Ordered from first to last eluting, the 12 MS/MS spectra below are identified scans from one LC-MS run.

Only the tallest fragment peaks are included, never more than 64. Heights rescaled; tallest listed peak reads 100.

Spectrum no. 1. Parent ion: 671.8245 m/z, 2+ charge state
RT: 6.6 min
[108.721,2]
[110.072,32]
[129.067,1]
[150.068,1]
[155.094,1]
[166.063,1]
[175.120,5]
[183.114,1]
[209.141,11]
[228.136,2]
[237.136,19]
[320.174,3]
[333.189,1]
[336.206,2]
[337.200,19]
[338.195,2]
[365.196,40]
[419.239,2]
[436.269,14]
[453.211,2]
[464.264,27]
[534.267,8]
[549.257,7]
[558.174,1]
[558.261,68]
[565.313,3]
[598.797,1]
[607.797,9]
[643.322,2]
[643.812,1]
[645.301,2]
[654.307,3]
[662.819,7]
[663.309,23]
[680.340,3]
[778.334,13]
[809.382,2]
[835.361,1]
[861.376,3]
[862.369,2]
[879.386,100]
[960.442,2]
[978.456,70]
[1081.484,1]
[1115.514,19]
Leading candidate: GAVHVTDESNASR
ID confidence: 0.99
Calculated mass: 1341.6273 Da; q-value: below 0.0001; From protein: Glycerol kinase (glpK, A0A4P6I2I3)
Fragment ions: 110.072: imm(H), 129.067: b2, 175.120: y1, 209.141: int. VH-CO, 228.136: b3, 237.136: int. VH, 333.189: y3, 336.206: int. VHV, 337.200: a4, 365.196: b4, 436.269: a5, 453.211: int. HVTD, 464.264: b5, 534.267: y5, 549.257: y10-H2O++, 558.261: y10++, 565.313: b6, 607.797: y11++, 645.301: y6-H2O, 662.819: prec-H2O++, 663.309: y6, 680.340: b7, 778.334: y7, 809.382: b8, 861.376: y8-H2O, 879.386: y8, 960.442: y9-H2O, 978.456: y9, 1115.514: y10

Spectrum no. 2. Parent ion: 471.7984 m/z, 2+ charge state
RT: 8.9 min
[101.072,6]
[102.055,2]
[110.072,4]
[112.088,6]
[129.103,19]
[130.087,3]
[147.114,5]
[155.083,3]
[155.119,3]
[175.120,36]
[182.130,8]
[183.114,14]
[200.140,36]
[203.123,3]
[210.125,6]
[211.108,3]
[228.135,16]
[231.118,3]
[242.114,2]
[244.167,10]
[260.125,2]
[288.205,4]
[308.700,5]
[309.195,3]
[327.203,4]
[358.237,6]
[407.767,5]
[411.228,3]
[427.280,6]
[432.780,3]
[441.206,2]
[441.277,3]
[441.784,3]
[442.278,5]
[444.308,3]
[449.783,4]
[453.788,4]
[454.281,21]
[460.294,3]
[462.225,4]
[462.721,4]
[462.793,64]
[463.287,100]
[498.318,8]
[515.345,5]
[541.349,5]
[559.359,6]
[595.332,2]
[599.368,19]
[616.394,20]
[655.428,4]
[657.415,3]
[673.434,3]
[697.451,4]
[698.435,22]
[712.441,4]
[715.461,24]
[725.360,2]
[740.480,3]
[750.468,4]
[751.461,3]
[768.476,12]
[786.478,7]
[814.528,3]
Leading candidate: QVVTALRR
ID confidence: 0.99
Calculated mass: 941.5770 Da; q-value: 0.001; From protein: Two-component system response regulator (C3Y92_00655, A0A4P6HFV8)
Fragment ions: 101.072: a1, 112.088: imm(R-NH3), 175.120: y1, 200.140: a2, 210.125: b2-H2O, 211.108: b2-NH3, 228.135: b2, 308.700: y5++, 309.195: b3-H2O, 327.203: b3, 358.237: y6++, 407.767: y7++, 411.228: b4-NH3, 427.280: y3-NH3, 442.278: int. TALR, 444.308: y3, 462.793: prec-H2O++, 463.287: prec-NH3++, 498.318: y4-NH3, 515.345: y4, 599.368: y5-NH3, 616.394: y5, 697.451: y6-H2O, 698.435: y6-NH3, 715.461: y6, 740.480: a7, 750.468: b7-H2O, 751.461: b7-NH3, 768.476: b7, 814.528: y7

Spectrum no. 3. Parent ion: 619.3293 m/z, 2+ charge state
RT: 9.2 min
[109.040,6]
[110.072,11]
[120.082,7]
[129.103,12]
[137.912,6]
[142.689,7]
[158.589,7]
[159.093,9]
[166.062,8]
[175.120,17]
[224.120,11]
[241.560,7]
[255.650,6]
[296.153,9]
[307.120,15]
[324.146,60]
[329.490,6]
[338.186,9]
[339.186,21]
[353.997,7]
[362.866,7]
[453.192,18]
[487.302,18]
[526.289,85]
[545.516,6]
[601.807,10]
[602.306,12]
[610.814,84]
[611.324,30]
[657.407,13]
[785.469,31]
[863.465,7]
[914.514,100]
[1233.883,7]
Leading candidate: WHEQGLPSKR
ID confidence: 0.99
Calculated mass: 1236.6364 Da; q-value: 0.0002; From protein: UDP-glucose 4-epimerase (galE, A0A4P6HMU2)
Fragment ions: 110.072: imm(H), 159.093: imm(W), 175.120: y1, 296.153: a2, 324.146: b2, 453.192: b3, 487.302: y4, 526.289: y9++, 610.814: prec-NH3++, 657.407: y6, 785.469: y7, 914.514: y8

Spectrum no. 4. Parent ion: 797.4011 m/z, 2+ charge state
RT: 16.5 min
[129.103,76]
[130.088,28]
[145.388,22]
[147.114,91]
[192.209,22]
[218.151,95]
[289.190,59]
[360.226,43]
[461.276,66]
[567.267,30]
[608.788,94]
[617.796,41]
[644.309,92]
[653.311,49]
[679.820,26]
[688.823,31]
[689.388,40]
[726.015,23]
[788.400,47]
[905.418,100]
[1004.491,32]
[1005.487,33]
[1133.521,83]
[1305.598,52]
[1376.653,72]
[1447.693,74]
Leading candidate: AAREGFASDVETAAAK
ID confidence: 0.90
Calculated mass: 1592.7794 Da; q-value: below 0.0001; From protein: N5-carboxyaminoimidazole ribonucleotide mutase (purE, A0A4P6HJ30)
Fragment ions: 129.103: y1-H2O, 130.088: y1-NH3, 147.114: y1, 218.151: y2, 289.190: y3, 360.226: y4, 461.276: y5, 567.267: b11++, 608.788: b12-H2O++, 617.796: b12++, 644.309: b13-H2O++, 653.311: b13++, 679.820: b14-H2O++, 688.823: b14++, 689.388: y7, 788.400: prec-H2O++, 905.418: b9, 1004.491: b10, 1005.487: b10 M+1, 1133.521: b11, 1376.653: b14, 1447.693: b15

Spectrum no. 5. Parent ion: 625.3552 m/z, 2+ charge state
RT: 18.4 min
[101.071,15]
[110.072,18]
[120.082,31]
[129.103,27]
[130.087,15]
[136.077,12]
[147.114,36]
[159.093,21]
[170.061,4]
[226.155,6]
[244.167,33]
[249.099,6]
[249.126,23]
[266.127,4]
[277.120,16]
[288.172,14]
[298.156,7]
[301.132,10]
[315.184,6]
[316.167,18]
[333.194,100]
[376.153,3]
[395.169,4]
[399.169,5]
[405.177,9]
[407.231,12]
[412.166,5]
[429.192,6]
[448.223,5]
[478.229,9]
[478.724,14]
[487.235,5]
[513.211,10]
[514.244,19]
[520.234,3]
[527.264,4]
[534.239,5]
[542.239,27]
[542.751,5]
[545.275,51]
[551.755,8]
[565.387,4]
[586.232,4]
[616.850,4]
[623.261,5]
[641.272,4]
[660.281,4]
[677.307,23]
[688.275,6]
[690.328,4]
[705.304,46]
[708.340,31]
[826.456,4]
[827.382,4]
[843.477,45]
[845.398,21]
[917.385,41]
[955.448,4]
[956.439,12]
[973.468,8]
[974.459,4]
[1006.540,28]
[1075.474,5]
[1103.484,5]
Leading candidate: RPVIVYDYPK
ID confidence: 0.90
Calculated mass: 1248.6867 Da; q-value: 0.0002; From protein: Asparagine--tRNA ligase (asnS, A0A4P6HN73)
Fragment ions: 129.103: y1-H2O, 130.087: y1-NH3, 136.077: imm(Y), 147.114: y1, 226.155: y2-H2O, 244.167: y2, 407.231: y3, 565.387: b5, 826.456: b7-NH3, 843.477: b7, 1006.540: b8
Probable second peptide in the scan: FEQHYPDWK, 2+, precursor 625.29. Ions: 277.120: b2, 333.194: y2, 405.177: b3, 448.223: y3, 542.239: b4, 545.275: y4, 705.304: b5, 708.340: y5, 845.398: y6, 917.385: b7

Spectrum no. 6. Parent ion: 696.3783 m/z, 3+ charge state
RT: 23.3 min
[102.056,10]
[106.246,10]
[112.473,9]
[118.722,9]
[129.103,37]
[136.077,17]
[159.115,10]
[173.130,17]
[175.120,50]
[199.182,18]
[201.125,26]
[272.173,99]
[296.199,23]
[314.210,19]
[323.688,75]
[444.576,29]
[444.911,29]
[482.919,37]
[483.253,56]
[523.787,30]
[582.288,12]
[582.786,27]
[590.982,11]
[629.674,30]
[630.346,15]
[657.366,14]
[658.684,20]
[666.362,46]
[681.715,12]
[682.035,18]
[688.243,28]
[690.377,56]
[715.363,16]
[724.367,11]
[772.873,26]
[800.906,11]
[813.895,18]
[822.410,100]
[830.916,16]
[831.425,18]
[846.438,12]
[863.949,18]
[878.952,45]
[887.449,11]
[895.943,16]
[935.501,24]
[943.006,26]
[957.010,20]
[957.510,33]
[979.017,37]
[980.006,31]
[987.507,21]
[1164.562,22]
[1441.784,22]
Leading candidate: ISLLVDDRETAIDRESVR
ID confidence: 0.99
Calculated mass: 2086.1018 Da; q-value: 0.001; From protein: Pyridoxamine 5'-phosphate oxidase N-terminal domain-containing protein (C3Y92_09295, A0A4P6HL57)
Fragment ions: 102.056: imm(E), 173.130: a2, 175.120: y1, 201.125: b2, 296.199: b3-H2O, 314.210: b3, 323.688: y5++, 523.787: y9++, 629.674: y16+++, 658.684: y17+++, 666.362: y11++, 690.377: prec-H2O+++, 715.363: y12-NH3++, 772.873: y13-NH3++, 822.410: y14-NH3++, 830.916: y14++, 831.425: y14++ M+1, 863.949: b15++, 878.952: y15-NH3++, 935.501: y16-NH3++, 957.010: b17++, 957.510: b17++ M+1, 979.017: y17-NH3++

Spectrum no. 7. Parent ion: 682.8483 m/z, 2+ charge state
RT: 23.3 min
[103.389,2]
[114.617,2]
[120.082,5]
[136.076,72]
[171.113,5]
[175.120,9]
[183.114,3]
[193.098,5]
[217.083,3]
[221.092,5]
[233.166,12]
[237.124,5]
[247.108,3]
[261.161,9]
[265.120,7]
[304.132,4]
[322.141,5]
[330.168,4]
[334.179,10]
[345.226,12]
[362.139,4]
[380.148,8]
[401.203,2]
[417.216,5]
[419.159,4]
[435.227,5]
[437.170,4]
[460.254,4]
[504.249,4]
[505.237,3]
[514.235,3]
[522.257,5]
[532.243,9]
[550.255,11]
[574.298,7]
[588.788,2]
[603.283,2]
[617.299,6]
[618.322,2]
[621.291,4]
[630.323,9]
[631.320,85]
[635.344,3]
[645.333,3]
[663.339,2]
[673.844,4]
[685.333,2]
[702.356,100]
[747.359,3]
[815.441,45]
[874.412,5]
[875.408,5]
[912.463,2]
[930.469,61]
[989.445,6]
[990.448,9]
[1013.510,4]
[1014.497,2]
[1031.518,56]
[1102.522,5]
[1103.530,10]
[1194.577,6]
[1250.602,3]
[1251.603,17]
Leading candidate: LGYTDLAGNDAVR
ID confidence: 0.99
Calculated mass: 1363.6732 Da; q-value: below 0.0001; From protein: FMN-binding glutamate synthase family protein (C3Y92_08075, A0A4P6HPT4)
Fragment ions: 136.076: imm(Y), 171.113: b2, 175.120: y1, 193.098: int. GY-CO, 217.083: int. TD, 221.092: int. GY, 237.124: int. YT-CO, 247.108: int. YT-H2O, 265.120: int. YT, 304.132: int. GYT-H2O, 322.141: int. GYT, 330.168: int. TDL, 334.179: b3, 345.226: y3, 362.139: int. YTD-H2O, 380.148: int. YTD, 401.203: int. TDLA, 417.216: b4-H2O, 435.227: b4, 437.170: int. GYTD, 460.254: y4, 522.257: a5, 532.243: b5-H2O, 550.255: b5, 574.298: y5, 588.788: y11-H2O++, 617.299: y12-H2O++, 631.320: y6, 635.344: a6, 645.333: b6-H2O, 663.339: b6, 673.844: prec-H2O++, 685.333: y7-NH3, 702.356: y7, 815.441: y8, 912.463: y9-H2O, 930.469: y9, 1013.510: y10-H2O, 1014.497: y10-NH3, 1031.518: y10, 1194.577: y11, 1251.603: y12

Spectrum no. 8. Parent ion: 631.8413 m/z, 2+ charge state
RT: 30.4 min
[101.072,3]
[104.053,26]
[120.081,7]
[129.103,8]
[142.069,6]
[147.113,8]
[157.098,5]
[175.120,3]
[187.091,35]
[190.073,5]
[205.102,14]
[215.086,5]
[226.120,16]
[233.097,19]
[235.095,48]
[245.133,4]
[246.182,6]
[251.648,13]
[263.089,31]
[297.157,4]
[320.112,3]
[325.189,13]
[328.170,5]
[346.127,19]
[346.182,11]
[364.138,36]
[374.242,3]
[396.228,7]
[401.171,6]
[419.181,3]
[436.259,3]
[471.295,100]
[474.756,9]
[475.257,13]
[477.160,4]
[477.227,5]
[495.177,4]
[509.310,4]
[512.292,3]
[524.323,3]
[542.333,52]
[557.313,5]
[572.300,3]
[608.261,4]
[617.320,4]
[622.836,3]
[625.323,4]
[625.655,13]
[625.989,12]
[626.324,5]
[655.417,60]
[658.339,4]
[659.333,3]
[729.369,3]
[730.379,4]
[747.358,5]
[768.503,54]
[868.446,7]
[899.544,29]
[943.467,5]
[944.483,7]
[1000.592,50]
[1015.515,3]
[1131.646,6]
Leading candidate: MMTMLLAPQVK
ID confidence: 0.99
Calculated mass: 1261.6597 Da; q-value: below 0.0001; From protein: Translation initiation factor IF-3 (infC, A0A4P6HPB4)
Fragment ions: 101.072: imm(Q), 104.053: imm(M), 129.103: y1-H2O, 147.113: y1, 205.102: int. MT-CO, 215.086: int. MT-H2O, 226.120: int. PQ, 233.097: int. MT, 235.095: a2, 245.133: int. ML, 246.182: y2, 263.089: b2, 297.157: int. APQ, 325.189: int. PQV, 328.170: int. TML-H2O, 346.127: b3-H2O, 346.182: int. TML, 364.138: b3, 374.242: y3, 396.228: int. APQV, 471.295: y4, 495.177: b4, 542.333: y5, 557.313: y10-H2O++, 608.261: b5, 622.836: prec-H2O++, 655.417: y6, 768.503: y7, 899.544: y8, 1000.592: y9

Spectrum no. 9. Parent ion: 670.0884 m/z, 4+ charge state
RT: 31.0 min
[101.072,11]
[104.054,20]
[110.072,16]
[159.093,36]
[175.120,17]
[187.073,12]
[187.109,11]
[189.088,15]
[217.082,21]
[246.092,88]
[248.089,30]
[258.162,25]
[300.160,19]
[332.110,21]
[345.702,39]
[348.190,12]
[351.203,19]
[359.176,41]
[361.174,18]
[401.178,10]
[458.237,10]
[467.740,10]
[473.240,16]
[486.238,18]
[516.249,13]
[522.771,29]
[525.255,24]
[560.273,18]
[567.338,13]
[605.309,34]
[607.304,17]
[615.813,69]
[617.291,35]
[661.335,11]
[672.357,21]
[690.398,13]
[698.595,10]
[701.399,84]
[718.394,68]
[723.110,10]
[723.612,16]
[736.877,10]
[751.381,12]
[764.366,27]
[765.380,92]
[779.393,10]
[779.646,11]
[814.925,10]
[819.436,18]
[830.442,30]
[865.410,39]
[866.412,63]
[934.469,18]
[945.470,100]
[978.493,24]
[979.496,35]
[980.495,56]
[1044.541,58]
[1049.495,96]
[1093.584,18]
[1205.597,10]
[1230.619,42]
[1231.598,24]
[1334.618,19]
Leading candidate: AVRDYLTDDVGEIWVDEPETAKR
ID confidence: 0.99
Calculated mass: 2676.3031 Da; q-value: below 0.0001; From protein: Ribonuclease G (C3Y92_07700, A0A4P6I5T2)
Fragment ions: 159.093: imm(W), 175.120: y1, 187.073: int. GE, 189.088: int. TD-CO, 217.082: int. TD, 300.160: int. GEI, 332.110: int. TDD, 351.203: y6++, 467.740: b8++, 473.240: y8++, 486.238: int. GEIW, 516.249: b9-H2O++, 522.771: y9++, 525.255: b9++, 605.309: b5, 607.304: y10-NH3++, 615.813: y10++, 672.357: y11++, 690.398: a6, 701.399: y6, 718.394: b6, 736.877: y12++, 814.925: y14++, 819.436: b7, 830.442: y7, 934.469: b8, 945.470: y8, 1044.541: y9, 1049.495: b9, 1205.597: b11, 1230.619: y10, 1334.618: b12

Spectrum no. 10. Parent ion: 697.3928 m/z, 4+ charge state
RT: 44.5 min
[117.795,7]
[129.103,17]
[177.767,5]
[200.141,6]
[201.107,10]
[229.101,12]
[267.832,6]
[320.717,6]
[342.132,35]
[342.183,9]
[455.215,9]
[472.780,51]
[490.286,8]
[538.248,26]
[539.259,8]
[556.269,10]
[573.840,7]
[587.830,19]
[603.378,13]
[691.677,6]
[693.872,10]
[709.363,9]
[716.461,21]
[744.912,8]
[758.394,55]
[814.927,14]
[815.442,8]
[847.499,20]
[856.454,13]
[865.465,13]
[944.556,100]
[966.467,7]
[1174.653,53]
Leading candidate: AKGYIDKGELVPDEITIPMILETLK
ID confidence: 0.90
Calculated mass: 2785.5187 Da; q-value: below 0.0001; From protein: Adenylate kinase (adk, A0A4P6I2T3)
Fragment ions: 129.103: y1-H2O, 200.141: b2, 201.107: int. PM-CO, 229.101: int. PM, 342.132: int. PDE, 455.215: int. PDEI, 472.780: y8++, 490.286: y4, 556.269: int. PDEIT, 587.830: b11++, 603.378: y5, 693.872: b13++, 716.461: y6, 758.394: b14++, 814.927: b15++, 815.442: b8-H2O, 847.499: y7, 856.454: b16-H2O++, 865.465: b16++, 944.556: y8, 1174.653: b11

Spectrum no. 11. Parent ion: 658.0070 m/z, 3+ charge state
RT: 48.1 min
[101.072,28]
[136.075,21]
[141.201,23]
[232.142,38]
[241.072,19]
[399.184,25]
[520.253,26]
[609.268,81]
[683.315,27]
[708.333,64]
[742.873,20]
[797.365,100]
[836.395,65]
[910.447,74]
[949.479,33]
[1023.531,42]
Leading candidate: AHPDVYNILLQVFDDGR
ID confidence: 0.99
Calculated mass: 1970.9850 Da; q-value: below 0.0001; From protein: Clp protease ClpC (C3Y92_06035, A0A4P6HI48)
Fragment ions: 101.072: imm(Q), 136.075: imm(Y), 232.142: y2, 399.184: b7++, 520.253: b5, 609.268: y5, 683.315: b6, 708.333: y6, 797.365: b7, 836.395: y7, 910.447: b8, 949.479: y8, 1023.531: b9

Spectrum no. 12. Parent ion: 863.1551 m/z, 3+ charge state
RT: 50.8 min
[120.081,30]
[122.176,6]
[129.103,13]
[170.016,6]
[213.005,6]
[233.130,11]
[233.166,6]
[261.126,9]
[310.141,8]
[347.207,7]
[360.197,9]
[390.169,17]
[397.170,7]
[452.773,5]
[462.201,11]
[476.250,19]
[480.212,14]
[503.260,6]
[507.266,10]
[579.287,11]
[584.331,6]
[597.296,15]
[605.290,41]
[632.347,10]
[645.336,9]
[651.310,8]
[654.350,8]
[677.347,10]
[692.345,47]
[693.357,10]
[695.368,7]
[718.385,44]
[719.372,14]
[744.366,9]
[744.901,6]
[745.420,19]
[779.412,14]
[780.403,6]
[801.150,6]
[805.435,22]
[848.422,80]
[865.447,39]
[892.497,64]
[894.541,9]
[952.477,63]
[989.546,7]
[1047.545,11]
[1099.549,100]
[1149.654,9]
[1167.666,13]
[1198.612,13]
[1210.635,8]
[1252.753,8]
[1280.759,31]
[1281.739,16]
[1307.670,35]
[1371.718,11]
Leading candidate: AMIRVPLLDGTLPYEILGQFGAGR
ID confidence: 0.90
Calculated mass: 2586.3992 Da; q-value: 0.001; From protein: Small ribosomal subunit protein uS5 (rpsE, A0A4P6HNS7)
Fragment ions: 120.081: imm(F), 360.197: y4, 507.266: y5, 584.331: b11++, 597.296: y11-NH3++, 645.336: y12-H2O++, 654.350: y12++, 692.345: y7, 805.435: y8, 1047.545: y10, 1149.654: b11-H2O, 1167.666: b11, 1210.635: y11, 1280.759: b12, 1307.670: y12
Probable second peptide in the scan: IKGFADLFPPDSTVFSFIEETAR, 3+, precursor 863.11. Ions: 605.290: y5, 745.420: b7, 865.447: y7, 892.497: b8, 952.477: y8, 989.546: b9, 1099.549: y9, 1198.612: y10

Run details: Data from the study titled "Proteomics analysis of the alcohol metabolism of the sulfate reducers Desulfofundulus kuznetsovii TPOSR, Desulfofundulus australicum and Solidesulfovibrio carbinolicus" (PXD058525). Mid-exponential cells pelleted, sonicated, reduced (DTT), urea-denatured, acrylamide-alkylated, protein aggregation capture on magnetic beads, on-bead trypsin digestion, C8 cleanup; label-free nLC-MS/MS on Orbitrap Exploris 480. Digestion protease: trypsin. Data were collected with HCD fragmentation on Orbitrap Exploris 480.